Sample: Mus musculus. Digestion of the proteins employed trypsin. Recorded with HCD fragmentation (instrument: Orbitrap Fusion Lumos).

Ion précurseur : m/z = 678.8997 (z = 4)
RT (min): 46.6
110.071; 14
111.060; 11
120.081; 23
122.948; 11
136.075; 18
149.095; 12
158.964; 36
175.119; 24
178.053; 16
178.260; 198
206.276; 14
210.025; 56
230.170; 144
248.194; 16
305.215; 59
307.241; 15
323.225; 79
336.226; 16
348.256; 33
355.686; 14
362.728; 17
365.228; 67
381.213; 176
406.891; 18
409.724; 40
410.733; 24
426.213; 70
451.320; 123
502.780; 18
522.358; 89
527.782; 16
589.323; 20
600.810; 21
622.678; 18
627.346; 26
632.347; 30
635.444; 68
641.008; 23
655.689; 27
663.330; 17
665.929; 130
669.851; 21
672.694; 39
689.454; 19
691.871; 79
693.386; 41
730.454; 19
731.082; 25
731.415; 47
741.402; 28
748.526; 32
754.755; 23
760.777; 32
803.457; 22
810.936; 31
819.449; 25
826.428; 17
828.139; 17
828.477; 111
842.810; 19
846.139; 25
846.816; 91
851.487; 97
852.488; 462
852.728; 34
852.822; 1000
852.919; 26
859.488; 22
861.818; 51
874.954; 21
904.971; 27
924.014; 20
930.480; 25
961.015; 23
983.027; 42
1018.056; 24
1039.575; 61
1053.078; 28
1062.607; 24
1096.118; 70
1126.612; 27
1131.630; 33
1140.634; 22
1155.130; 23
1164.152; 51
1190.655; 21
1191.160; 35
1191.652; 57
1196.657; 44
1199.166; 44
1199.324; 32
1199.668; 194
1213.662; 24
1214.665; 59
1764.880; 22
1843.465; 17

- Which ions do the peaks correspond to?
  451.320 y1 | 522.358 y2 | 635.444 y3 | 748.526 y4 | 665.929 y9²⁺ | 730.454 y10²⁺ | 859.488 y12²⁺ | 924.014 y13²⁺ | 627.346 b5²⁺ | 691.871 b6²⁺ | 741.402 b7²⁺ | 819.449 b8²⁺ | 589.323 b9³⁺ | 983.027 b11²⁺ | 655.689 b11³⁺ | 1039.575 b12²⁺ | 693.386 b12³⁺ | 1096.118 b13²⁺ | 731.082 b13³⁺ | 1131.630 b14²⁺ | 754.755 b14³⁺ | 810.936 b8-NH3²⁺ | 305.215 tag ion | 731.415 b13³⁺ 13C

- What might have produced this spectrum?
  (tmtpro)-EK(tmtpro)EEEEVRQQALLAK(tmtpro) 99%

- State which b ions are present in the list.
  b5, b6, b7, b8, b9, b11, b12, b13 and b14.

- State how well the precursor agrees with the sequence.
  m/z (calc) = 678.8983; error = +2.1 ppm.